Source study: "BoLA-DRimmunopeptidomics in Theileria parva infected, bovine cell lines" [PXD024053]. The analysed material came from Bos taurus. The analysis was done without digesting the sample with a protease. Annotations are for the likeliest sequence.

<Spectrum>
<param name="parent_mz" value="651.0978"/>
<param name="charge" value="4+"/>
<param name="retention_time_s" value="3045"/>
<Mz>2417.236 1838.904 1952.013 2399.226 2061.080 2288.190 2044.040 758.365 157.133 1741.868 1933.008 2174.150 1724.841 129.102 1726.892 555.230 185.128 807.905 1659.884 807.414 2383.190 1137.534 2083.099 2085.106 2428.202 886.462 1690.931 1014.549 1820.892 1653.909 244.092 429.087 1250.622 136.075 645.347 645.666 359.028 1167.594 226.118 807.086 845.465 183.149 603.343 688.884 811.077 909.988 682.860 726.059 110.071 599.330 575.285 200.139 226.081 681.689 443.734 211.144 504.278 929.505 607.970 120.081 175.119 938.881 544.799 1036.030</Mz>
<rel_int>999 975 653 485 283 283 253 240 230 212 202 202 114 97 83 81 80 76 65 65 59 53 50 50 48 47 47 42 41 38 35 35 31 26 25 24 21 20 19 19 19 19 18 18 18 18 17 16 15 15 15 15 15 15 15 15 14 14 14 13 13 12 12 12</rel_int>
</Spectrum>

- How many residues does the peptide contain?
  A total of 21 residues.

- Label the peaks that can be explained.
  136.075 [immonium Y]; 157.133 [a2]; 185.128 [b2]; 226.081 [internal-EN-H2O]; 244.092 [internal-EN]; 443.734 [y7++]; 758.365 [y6]; 845.465 [y13++]; 886.462 [y7]; 909.988 [y14++]; 1014.549 [y8]; 1933.008 [y15]; 2044.040 [y16-NH3]; 2061.080 [y16]; 2174.150 [y17]; 2288.190 [y18]; 2399.226 [y19-H2O]; 2417.236 [y19]

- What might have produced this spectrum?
  AIENIQNEWKVYVKKPLDREE
Assignment confidence: 0.99
Other possibilities: n/a
Probably mixed in: LPQSYLIHEHMVITDR, 3+, precursor 651.34. Ions: 175.119 [y1]; 211.144 [b2]; 504.278 [y4]; 603.343 [y5]; 1250.622 [y10]; 1741.868 [y14]; 1838.904 [y15]